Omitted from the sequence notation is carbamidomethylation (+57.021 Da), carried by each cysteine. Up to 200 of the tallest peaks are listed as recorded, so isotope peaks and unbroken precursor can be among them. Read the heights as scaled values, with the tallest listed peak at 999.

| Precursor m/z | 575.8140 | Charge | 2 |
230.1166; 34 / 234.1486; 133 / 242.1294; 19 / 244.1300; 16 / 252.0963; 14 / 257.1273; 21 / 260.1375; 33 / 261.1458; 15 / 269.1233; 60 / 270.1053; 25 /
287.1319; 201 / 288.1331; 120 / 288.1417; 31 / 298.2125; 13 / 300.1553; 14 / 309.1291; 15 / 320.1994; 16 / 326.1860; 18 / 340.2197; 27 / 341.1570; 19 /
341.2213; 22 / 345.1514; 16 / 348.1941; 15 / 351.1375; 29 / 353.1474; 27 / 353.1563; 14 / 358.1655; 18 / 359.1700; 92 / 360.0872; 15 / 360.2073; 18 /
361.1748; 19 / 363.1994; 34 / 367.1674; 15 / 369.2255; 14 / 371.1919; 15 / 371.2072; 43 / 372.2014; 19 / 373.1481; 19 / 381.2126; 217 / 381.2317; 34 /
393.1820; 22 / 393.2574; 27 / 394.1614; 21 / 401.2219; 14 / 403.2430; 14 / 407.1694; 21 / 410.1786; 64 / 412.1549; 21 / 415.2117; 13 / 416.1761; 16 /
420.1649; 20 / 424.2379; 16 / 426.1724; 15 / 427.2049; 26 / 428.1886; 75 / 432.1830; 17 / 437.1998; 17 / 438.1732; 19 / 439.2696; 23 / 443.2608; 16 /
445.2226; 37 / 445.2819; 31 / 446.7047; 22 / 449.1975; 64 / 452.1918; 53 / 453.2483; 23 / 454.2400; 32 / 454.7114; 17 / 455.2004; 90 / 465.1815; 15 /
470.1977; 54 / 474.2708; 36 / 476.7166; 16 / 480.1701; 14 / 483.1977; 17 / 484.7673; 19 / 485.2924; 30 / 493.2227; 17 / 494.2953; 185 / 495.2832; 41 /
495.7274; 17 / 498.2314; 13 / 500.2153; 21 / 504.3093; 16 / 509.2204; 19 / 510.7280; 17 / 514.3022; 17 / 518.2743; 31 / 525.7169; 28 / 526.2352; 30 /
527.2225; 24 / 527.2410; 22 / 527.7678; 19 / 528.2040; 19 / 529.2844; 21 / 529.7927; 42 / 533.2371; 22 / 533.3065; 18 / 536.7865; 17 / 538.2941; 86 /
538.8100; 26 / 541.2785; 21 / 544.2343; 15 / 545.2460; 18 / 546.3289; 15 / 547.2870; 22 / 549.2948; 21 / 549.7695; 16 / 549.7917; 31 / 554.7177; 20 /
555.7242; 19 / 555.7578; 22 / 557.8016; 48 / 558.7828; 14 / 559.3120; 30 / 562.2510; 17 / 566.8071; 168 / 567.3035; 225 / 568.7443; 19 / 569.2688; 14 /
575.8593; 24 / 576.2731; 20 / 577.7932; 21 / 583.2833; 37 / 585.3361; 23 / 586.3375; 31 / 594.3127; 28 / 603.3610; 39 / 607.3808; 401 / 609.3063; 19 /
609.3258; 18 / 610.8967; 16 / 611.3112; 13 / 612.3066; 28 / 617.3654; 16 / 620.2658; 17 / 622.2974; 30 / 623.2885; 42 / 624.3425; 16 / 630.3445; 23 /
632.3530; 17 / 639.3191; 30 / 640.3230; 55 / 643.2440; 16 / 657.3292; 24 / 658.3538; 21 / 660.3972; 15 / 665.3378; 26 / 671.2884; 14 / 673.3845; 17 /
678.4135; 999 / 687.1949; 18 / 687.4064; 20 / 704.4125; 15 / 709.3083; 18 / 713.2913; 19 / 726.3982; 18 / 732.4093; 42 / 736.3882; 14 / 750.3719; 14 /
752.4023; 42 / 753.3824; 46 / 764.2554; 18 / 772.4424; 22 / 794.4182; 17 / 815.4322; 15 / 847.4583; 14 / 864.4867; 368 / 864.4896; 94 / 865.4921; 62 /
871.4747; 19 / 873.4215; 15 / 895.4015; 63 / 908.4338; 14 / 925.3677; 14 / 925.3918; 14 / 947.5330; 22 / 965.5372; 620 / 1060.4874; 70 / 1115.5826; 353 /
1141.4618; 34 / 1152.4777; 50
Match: GQTWALIFSK
Conf.: 0.99
Mods: none
Molecular formula: C55H83N13O14
Monoisotopic mass: 1149.6182 Da
Precursor mass error: -4.2 ppm
Backbone bonds with an ion: 7 of 9
Neutral mass: 1149.613 Da
Order not shown by the fragments: G1-Q2, S9-K10
Interpreted peaks: 234.15 [y2]; 260.14 [internal TW-CO]; 269.12 [b3-H2O]; 270.11 [b3-NH3]; 287.13 [b3]; 288.13 [internal TW]; 298.21 [internal ALI]; 341.16 [internal TWA-H2O]; 359.17 [internal TWA]; 363.20 [y3-H2O]; 371.21 [internal WAL]; 381.21 [y3]; 424.24 [y7-NH3^2+]; 455.20 [b4-H2O]; 474.27 [y8-H2O^2+]; 494.30 [y4]; 526.24 [b5-H2O]; 527.22 [b5-NH3]; 527.24 [b5-H2O 13C]; 538.29 [y9-H2O^2+]; 566.81 [parent-H2O^2+]; 567.30 [parent-NH3^2+]; 607.38 [y5]; 639.32 [b6-H2O]; 657.33 [b6]; 660.40 [y6-H2O]; 678.41 [y6]; 752.40 [b7-H2O]; 753.38 [b7-NH3]; 847.46 [y7-NH3]; 864.49 [y7]; 865.49 [y7 13C]; 947.53 [y8-H2O]; 965.54 [y8]

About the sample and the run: Sample: Akkermansia muciniphila ATCC BAA-835. Sample conditions: strain: ATCC BAA-835; treatment: monoculture; medium: BHI base medium; material: cell pellet; time: 24 h. Protein cleavage by trypsin. For these measurements the instrument was timsTOF Pro.